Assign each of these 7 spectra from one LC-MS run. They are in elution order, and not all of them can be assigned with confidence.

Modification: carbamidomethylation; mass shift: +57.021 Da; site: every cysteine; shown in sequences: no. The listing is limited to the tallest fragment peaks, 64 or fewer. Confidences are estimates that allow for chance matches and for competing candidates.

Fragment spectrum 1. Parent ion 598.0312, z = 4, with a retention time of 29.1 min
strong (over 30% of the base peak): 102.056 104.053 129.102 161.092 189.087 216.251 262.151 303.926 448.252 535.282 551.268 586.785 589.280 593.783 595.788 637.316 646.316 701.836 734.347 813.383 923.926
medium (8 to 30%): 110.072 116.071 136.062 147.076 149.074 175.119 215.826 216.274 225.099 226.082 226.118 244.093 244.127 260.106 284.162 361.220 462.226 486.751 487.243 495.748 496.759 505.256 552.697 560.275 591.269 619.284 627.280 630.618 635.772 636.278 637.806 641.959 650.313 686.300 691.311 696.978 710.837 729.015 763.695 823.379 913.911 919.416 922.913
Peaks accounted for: 175.119 [y1 +R] | 262.151 [y2 +S] | 361.220 [y3 +V] | 448.252 [y4 +S] | 535.282 [y5 +S] | 650.313 [y6 +D] | 922.913 [y16 2+] | 734.347 [y19 3+ +LDK] | 189.087 [b2 +TS] | 505.256 [b9 2+] | 813.383 [b14 2+] | 913.911 [y16-H2O 2+] | 284.162 [b3-H2O] | 919.416 [b16-NH3 2+] | 161.092 [a2] | 593.783 [precursor-NH3 4+] | 102.056 [imm. E] | 110.072 [imm. H]
Sequence: TSLDKPTEHTKEEENDSSVSR
Confidence: 0.99
Alternatives: none
Modifications: none
Monoisotopic mass: 2388.1041 Da
Taxon: Mus musculus
Residues whose order the peaks leave open: T1-S2, L3-K5, P6-H9, T10-E14

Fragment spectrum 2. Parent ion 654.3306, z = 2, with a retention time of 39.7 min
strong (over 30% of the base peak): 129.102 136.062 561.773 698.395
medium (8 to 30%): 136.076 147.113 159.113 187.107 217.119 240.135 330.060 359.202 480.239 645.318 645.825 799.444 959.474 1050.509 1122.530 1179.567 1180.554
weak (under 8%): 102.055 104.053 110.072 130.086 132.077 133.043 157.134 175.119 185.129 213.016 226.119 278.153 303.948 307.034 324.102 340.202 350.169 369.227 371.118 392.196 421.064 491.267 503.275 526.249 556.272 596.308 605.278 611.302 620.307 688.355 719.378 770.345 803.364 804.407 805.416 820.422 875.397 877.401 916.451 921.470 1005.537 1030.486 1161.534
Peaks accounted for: 147.113 [y1 +K] | 278.153 [y2 +M] | 392.196 [y3 +N] | 491.267 [y4 +V] | 620.307 [y5 +E] | 719.378 [y6 +V] | 820.422 [y7 +T] | 921.470 [y8 +T] | 1050.509 [y9 +E] | 1179.567 [y10 +E] | 688.355 [b6] | 916.451 [b8 +EV] | 1030.486 [b9 +N] | 1161.534 [b10 +M] | 129.102 [y1-H2O] | 130.086 [y1-NH3] | 240.135 [b2-H2O] | 645.318 [precursor-H2O 2+] | 645.825 [precursor-NH3 2+] | 102.055 [imm. E] | 104.053 [imm. M]
Sequence: KEETTVEVNMK
Confidence: 0.99
Alternatives: none
Modifications: none
Monoisotopic mass: 1306.6439 Da
Taxon: Mus musculus
Residues whose order the peaks leave open: none

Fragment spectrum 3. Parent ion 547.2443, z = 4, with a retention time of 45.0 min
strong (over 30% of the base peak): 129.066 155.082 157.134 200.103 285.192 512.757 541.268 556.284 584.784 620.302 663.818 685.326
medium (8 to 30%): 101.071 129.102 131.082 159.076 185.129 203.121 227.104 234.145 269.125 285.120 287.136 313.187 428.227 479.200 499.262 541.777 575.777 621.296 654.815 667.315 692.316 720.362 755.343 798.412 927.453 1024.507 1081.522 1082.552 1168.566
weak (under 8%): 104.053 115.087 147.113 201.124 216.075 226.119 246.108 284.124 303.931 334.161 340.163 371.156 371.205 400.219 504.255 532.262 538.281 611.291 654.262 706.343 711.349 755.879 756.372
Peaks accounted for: 479.200 [y4] | 340.163 [y6 2+ +TV] | 504.255 [y9 2+ +QLS] | 654.262 [b11 2+] | 101.071 [imm. Q]
Sequence: SCGDHHPYQPQLSTVCSGR
Confidence: 0.60
Alternatives: another sequence or form (confidence 0.40)
Further peaks fit a co-eluting peptide: AGAISASGPELEGAGHSK (3+, m/z 546.94): 129.066 [b2] | 147.113 [y1] | 200.103 [b3] | 234.145 [y2] | 313.187 [b4] | 371.205 [y3] | 400.219 [b5] | 428.227 [y4] | 499.262 [y5] | 556.284 [y6] | 685.326 [y7] | 798.412 [y8] | 927.453 [y9] | 1024.507 [y10] | 1081.522 [y11] | 1168.566 [y12]

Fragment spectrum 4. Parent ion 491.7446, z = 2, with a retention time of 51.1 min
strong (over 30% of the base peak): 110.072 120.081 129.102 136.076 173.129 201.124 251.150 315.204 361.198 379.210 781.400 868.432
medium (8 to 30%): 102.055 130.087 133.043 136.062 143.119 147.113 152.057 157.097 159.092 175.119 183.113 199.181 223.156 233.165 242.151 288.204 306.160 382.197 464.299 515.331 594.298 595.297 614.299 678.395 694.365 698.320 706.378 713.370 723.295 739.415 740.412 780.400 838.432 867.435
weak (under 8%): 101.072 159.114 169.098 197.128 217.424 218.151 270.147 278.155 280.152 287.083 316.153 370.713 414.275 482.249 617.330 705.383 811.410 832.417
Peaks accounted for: 175.119 [y1 +R] | 288.204 [y2 +I] | 515.331 [y4 +NI] | 678.395 [y5 +Y] | 838.432 [y6 +C] | 287.083 [b3-H2O] | 133.043 [imm. C(cam)] | 136.076 [imm. Y]
Sequence: GSCYNIIR
Confidence: 0.90
Alternatives: none
Modifications: only the fixed ones
Monoisotopic mass: 981.4702 Da
Taxon: Mus musculus
Residues whose order the peaks leave open: G1-S2, N5-I6

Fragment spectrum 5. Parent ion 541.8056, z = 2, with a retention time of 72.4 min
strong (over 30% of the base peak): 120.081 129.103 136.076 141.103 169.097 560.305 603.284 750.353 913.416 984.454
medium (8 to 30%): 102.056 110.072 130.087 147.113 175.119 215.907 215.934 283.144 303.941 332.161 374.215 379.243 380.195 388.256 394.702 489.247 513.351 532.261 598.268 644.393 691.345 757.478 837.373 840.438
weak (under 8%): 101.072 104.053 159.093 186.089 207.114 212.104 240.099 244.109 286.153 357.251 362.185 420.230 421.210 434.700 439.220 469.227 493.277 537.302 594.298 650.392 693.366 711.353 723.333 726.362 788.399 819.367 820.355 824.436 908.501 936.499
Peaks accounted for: 147.113 [y1 +K] | 357.251 [y3 +PL] | 513.351 [y4 +R] | 644.393 [y5 +M] | 757.478 [y6 +L] | 379.243 [y6 2+] | 439.220 [b4] | 726.362 [b6 +MR] | 936.499 [b8 +PL] | 129.103 [y1-H2O] | 130.087 [y1-NH3] | 421.210 [b4-H2O] | 908.501 [a8] | 101.072 [imm. Q] | 104.053 [imm. M]
Sequence: (pyro)-QDVLMRPLK
Confidence: 0.90
Alternatives: none
Modifications: cyclisation to pyroglutamate on the N-terminus
Monoisotopic mass: 1081.5954 Da
Taxon: Mus musculus
Residues whose order the peaks leave open: Q1-V3, P7-L8

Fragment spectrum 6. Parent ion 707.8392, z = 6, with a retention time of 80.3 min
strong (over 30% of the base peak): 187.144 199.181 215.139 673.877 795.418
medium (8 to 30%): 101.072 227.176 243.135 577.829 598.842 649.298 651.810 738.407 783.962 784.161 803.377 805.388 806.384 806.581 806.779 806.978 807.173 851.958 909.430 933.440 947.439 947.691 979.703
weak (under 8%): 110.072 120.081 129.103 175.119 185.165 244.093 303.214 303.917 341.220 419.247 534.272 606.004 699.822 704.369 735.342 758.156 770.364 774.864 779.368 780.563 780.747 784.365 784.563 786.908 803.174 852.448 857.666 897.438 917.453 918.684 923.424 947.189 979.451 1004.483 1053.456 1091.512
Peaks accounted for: 175.119 [y1 +R] | 419.247 [y3 +MI] | 534.272 [y4 +D] | 649.298 [y5 +D] | 805.388 [y7 +GV] | 933.440 [y8 +Q] | 1004.483 [y9 +A] | 1091.512 [y10 +S] | 651.810 [y12 2+ +PN] | 897.438 [y24 3+] | 215.139 [b2 +TL] | 187.144 [a2] | 101.072 [imm. Q] | 110.072 [imm. H]
Sequence: TLIEDDEGKEHWVHAEDLSTLRPMHPNSAQGVDDMIR
Confidence: 0.90
Alternatives: none
Modifications: none
Monoisotopic mass: 4240.9906 Da
Taxon: Mus musculus
Residues whose order the peaks leave open: T1-L2, I3-V13, H14-H25, P26-N27, G31-V32, M35-I36

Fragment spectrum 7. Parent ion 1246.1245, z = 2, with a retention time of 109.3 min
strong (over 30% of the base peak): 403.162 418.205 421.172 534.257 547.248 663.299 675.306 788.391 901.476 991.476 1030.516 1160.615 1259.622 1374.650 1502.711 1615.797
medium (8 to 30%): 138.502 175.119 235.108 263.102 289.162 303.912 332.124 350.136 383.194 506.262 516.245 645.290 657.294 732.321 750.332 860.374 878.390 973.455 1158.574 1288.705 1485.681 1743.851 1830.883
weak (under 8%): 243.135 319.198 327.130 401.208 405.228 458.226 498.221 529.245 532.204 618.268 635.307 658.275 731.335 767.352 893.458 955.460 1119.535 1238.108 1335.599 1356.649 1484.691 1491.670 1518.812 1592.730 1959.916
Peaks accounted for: 175.119 [y1 +R] | 289.162 [y2 +N] | 418.205 [y3 +E] | 547.248 [y4 +E] | 973.455 [y17 2+] | 893.458 [b16-NH3 2+]
Sequence: LALTFPSQMKGQRNTEAAEENR
Confidence: 0.90
Alternatives: none
Modifications: none
Monoisotopic mass: 2490.2285 Da
Residues whose order the peaks leave open: L1-F5, P6-A18

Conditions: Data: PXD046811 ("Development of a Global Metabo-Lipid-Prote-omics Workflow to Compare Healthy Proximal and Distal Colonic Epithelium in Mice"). This one is from Mus musculus. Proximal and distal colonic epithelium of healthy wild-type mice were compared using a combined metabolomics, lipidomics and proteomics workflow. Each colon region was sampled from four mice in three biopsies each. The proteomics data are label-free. Conditions of this sample: genotype: wild type; health: healthy. The proteins were cleaved with trypsin. Note that the data were acquired on Q Exactive HF-X with HCD fragmentation.